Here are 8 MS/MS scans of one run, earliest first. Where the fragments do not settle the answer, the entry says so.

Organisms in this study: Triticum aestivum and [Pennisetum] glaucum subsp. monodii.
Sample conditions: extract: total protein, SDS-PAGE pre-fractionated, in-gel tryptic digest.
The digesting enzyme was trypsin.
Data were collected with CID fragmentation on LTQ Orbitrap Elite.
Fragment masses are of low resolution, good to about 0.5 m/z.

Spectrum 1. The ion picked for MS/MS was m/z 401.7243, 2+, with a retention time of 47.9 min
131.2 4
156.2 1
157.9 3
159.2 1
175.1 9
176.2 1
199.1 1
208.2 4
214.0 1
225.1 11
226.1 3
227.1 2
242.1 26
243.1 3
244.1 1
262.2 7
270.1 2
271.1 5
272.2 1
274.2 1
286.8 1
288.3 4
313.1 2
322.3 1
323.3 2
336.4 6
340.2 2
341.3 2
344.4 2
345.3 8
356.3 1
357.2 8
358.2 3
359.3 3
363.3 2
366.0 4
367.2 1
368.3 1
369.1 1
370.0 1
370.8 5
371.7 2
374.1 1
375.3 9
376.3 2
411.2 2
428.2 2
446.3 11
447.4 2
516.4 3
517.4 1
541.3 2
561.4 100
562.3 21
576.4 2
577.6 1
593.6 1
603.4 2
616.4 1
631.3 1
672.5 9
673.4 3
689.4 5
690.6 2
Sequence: LQDAISR (0.95)
Explained intensity: 65%
Bonds covered: 6 of 6
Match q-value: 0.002
Precursor neutral mass: 801.434 Da
Explained peaks:
- y1, 175.1
- b2-NH3, 225.1
- b2, 242.1
- y2, 262.2
- y6++, 345.3
- y3, 375.3
- y3 isotope, 376.3
- b4-NH3, 411.2
- b4, 428.2
- y4, 446.3
- y4 isotope, 447.4
- y5, 561.4
- y5 isotope, 562.3
- y6, 689.4
- y6 isotope, 690.6

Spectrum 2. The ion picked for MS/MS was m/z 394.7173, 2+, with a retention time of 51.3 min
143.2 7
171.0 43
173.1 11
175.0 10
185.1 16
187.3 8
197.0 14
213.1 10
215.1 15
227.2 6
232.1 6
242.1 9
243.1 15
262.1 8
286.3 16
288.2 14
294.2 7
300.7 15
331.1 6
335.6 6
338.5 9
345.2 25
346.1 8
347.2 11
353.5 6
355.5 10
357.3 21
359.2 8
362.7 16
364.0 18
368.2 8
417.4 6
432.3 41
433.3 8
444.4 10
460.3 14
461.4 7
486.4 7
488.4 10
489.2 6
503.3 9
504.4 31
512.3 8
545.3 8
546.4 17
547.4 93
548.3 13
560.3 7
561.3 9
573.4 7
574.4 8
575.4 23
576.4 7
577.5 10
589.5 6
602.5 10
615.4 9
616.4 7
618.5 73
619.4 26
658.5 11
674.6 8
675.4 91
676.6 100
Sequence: LGADSGLR (0.98)
Explained intensity: 46%
Bonds covered: 7 of 7
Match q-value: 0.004
Precursor neutral mass: 787.420 Da
Explained peaks:
- a2, 143.2
- b2, 171.0
- y1, 175.0
- b3, 242.1
- y2, 288.2
- y7++, 338.5
- y3, 345.2
- b4, 357.3
- y4, 432.3
- y4 isotope, 433.3
- b5, 444.4
- y5, 547.4
- y5 isotope, 548.3
- y6, 618.5
- y6 isotope, 619.4
- y7, 675.4

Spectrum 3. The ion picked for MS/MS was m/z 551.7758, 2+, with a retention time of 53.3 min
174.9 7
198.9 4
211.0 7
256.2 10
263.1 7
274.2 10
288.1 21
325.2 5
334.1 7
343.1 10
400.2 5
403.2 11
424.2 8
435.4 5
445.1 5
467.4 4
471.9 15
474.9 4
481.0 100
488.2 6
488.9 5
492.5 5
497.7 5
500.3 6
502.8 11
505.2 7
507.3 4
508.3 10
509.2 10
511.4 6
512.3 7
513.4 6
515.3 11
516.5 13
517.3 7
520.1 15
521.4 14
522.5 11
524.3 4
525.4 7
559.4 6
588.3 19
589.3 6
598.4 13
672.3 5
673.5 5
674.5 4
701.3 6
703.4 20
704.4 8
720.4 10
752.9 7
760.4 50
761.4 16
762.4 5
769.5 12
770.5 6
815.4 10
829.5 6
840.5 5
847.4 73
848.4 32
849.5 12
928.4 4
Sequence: AAISGDGQDLR (0.95)
Explained intensity: 60%
Bonds covered: 9 of 10
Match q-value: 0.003
Precursor neutral mass: 1101.537 Da
Explained peaks:
- b3, 256.2
- y2, 288.1
- b4-H2O, 325.2
- b4 or y6-H2O++, 343.1
- b5, 400.2
- y3, 403.2
- y9-H2O++, 471.9
- y9++, 481.0
- b6, 515.3
- y10++, 516.5
- y5, 588.3
- y5 isotope, 589.3
- a8, 672.3
- y6, 703.4
- y6 isotope, 704.4
- y7, 760.4
- y7 isotope, 761.4
- b9, 815.4
- y8-H2O, 829.5
- y8, 847.4
- y8 isotope, 848.4
- b10, 928.4

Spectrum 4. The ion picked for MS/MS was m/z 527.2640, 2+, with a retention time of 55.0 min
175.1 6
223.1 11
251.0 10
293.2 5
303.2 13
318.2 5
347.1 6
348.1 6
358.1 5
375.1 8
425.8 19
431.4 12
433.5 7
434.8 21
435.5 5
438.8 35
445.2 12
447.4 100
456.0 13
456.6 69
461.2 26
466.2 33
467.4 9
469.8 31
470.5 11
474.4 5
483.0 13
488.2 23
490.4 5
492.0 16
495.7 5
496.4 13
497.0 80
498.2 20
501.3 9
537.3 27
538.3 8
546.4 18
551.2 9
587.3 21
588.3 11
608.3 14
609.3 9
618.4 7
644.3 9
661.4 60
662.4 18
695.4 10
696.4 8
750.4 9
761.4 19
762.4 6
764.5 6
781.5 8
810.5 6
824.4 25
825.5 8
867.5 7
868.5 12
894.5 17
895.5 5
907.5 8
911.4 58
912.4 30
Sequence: no reliable match
Precursor neutral mass: 1052.513 Da

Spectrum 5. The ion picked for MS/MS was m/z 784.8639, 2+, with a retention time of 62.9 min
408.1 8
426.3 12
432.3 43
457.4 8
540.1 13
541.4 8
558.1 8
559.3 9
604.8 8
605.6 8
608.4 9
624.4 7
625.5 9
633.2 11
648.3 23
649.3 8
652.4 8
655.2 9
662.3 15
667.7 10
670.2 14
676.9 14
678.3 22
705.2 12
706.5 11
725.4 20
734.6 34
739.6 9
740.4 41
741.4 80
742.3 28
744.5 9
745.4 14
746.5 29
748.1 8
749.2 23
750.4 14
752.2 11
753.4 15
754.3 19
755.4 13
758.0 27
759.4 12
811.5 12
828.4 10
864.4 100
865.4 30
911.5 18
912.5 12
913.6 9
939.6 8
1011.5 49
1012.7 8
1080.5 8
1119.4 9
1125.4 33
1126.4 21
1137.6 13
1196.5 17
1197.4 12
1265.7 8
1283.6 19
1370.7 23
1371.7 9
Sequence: TPSSANFSETDGISR (0.99)
Explained intensity: 43%
Bonds covered: 9 of 14
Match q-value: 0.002
Precursor neutral mass: 1567.713 Da
Explained peaks:
- y4, 432.3
- b6-H2O, 540.1
- b6, 558.1
- y6, 648.3
- y6 isotope, 649.3
- b7, 705.2
- y14++, 734.6
- y8, 864.4
- y8 isotope, 865.4
- y9, 1011.5
- b11-H2O, 1119.4
- y10, 1125.4
- y10 isotope, 1126.4
- b11, 1137.6
- y11, 1196.5
- y11 isotope, 1197.4
- y12-H2O, 1265.7
- y12, 1283.6
- y13, 1370.7
- y13 isotope, 1371.7

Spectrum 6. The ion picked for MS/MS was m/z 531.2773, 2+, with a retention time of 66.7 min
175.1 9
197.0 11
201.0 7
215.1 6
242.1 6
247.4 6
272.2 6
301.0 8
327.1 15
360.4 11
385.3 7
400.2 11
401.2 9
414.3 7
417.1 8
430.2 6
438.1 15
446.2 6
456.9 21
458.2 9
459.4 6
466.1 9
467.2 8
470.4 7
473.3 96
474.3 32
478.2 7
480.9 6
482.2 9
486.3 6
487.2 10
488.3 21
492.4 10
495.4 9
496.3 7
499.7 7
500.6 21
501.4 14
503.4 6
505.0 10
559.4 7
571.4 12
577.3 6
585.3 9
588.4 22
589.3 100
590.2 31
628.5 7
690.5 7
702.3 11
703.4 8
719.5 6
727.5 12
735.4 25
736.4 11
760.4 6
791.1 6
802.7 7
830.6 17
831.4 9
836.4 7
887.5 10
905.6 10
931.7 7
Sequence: [+42.0106]-AGRFDLQGR (0.95)
Explained intensity: 40%
Bonds covered: 5 of 8
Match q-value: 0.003
Precursor neutral mass: 1060.540 Da
Explained peaks:
- y1, 175.1
- y2-NH3, 215.1
- b3, 327.1
- y4, 473.3
- y5, 588.4
- b5, 589.3
- b5 isotope, 590.2
- b6, 702.3
- y6, 735.4
- y6 isotope, 736.4
- b8, 887.5

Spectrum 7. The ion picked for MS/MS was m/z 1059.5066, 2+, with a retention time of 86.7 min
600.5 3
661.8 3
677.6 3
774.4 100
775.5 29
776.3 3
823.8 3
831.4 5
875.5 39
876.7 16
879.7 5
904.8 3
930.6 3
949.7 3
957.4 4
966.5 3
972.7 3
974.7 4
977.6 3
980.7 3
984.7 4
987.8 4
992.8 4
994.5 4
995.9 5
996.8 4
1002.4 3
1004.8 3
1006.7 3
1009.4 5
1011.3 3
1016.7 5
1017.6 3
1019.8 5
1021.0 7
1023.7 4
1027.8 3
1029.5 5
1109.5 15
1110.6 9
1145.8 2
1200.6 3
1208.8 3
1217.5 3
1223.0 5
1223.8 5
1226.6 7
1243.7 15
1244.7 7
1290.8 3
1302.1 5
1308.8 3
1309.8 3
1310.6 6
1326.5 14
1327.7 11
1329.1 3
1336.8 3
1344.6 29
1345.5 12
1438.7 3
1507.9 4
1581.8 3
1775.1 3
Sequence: unidentified
Precursor neutral mass: 2116.999 Da

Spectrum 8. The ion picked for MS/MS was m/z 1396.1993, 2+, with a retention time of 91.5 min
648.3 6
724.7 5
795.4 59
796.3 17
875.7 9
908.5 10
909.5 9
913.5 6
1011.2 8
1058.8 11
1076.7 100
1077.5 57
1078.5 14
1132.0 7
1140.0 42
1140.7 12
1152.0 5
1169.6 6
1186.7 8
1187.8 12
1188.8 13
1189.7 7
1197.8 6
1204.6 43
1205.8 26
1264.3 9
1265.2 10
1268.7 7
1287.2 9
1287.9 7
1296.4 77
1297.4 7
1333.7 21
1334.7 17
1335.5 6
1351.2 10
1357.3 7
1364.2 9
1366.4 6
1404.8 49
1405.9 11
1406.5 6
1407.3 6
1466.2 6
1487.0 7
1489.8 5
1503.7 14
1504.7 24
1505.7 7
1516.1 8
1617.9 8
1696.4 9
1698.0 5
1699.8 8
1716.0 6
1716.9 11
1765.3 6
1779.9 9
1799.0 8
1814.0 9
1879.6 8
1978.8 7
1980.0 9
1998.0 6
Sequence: SLPTDPTTTNM[+15.9949]LVAEQPAIFTGSEVR (0.90)
Explained intensity: 60%
Bonds covered: 10 of 25
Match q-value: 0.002
Precursor neutral mass: 2790.384 Da
Explained peaks:
- y6, 648.3
- y7, 795.4
- y7 isotope, 796.3
- y8, 908.5
- y10, 1076.7
- y10 isotope, 1077.5
- y21++, 1140.0
- y11-H2O, 1186.7
- y11, 1204.6
- y11 isotope, 1205.8
- y24-H2O++, 1287.2
- y24++, 1296.4
- y12, 1333.7
- y12 isotope, 1334.7
- y13, 1404.8
- y13 isotope, 1405.9
- y14, 1503.7
- b19-NH3, 1980.0